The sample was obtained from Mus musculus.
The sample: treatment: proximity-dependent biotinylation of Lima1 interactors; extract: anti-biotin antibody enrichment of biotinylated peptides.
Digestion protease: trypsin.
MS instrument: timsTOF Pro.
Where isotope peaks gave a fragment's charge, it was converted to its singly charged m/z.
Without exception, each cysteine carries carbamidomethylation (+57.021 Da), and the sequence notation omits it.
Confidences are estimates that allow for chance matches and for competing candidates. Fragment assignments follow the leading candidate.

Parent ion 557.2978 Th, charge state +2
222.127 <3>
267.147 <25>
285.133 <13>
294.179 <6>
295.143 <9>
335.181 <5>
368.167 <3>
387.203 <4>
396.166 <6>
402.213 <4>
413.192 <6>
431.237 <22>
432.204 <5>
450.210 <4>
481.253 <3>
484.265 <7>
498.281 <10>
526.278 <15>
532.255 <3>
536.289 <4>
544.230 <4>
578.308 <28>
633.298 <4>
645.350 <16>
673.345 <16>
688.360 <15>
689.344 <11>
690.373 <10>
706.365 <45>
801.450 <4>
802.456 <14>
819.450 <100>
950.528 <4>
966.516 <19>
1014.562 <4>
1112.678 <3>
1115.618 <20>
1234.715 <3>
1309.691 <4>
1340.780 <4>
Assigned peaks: y2 294.18, y3 431.24, y4 578.31, y5 706.37, y6 819.45, y7 966.52, b2 295.14, b4 536.29, y5-NH3 689.34, a2 267.15, int. FH 285.13, int. QFH 413.19, int. FHF 432.20, int. LQFH 526.28
Call: FFLQFHFK [99%]
PTMs: none
Formula: C59H76N12O10
Matched intensity: 63%
Backbone bonds with an ion: 6 of 7
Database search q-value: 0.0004
Protein match: Splicing factor 3A subunit 2 (Sf3a2, Q62203)
Residues: 196-203
Species: Mus musculus
Neutral mass: 1112.581 Da
Peptide ends: one end was not made by the enzyme